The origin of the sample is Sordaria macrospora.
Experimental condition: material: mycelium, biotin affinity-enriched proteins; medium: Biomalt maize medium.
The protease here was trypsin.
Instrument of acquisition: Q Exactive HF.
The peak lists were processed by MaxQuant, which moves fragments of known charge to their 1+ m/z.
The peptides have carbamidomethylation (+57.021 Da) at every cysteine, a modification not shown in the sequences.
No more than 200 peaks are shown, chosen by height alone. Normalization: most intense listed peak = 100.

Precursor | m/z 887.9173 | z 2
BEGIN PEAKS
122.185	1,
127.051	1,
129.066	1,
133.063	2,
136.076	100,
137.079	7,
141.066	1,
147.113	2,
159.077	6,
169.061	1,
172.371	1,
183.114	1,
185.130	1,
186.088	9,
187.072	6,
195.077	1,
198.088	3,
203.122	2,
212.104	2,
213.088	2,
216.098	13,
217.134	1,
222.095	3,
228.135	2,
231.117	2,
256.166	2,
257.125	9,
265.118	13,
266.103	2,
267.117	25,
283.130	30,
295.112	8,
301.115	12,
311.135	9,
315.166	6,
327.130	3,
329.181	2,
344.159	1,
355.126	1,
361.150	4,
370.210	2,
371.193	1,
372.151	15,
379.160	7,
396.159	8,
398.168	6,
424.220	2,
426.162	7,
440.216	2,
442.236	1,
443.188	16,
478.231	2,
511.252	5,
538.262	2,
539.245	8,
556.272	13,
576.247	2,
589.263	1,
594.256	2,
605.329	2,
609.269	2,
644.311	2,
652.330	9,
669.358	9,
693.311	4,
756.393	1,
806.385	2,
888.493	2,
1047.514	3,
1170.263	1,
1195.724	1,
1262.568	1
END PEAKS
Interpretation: DANAALLSQYSQVMYT (99%)
Elemental formula: C77H119N19O27S
Calculated mass: 1773.8244 Da
Precursor error: -2.4 ppm
Bonds covered: 9 of 15
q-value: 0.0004
Specificity: one end was not made by the enzyme
What each peak is: 283.130 -> y2, 187.072 -> b2, 301.115 -> b3, 372.151 -> b4, 443.188 -> b5, 556.272 -> b6, 669.358 -> b7, 756.393 -> b8, 1047.514 -> b10, 265.118 -> y2-H2O, 396.159 -> y3-H2O, 169.061 -> b2-H2O, 355.126 -> b4-NH3, 426.162 -> b5-NH3, 538.262 -> b6-H2O, 539.245 -> b6-NH3, 652.330 -> b7-NH3, 159.077 -> a2, 344.159 -> a4, 185.130 -> internal AL, 186.088 -> internal AN, 198.088 -> internal SQ-H2O, 203.122 -> internal VM-CO, 216.098 -> internal SQ, 228.135 -> internal QV, 231.117 -> internal VM, 256.166 -> internal AAL, 257.125 -> internal ANA, 267.117 -> internal MY-CO, 295.112 -> internal MY, 315.166 -> internal SQV, 329.181 -> internal LSQ, 361.150 -> internal SQY-H2O, 370.210 -> internal NAAL, 379.160 -> internal SQY, 478.231 -> internal YSQV, 136.076 -> Y immonium, 137.079 -> Y immonium M+1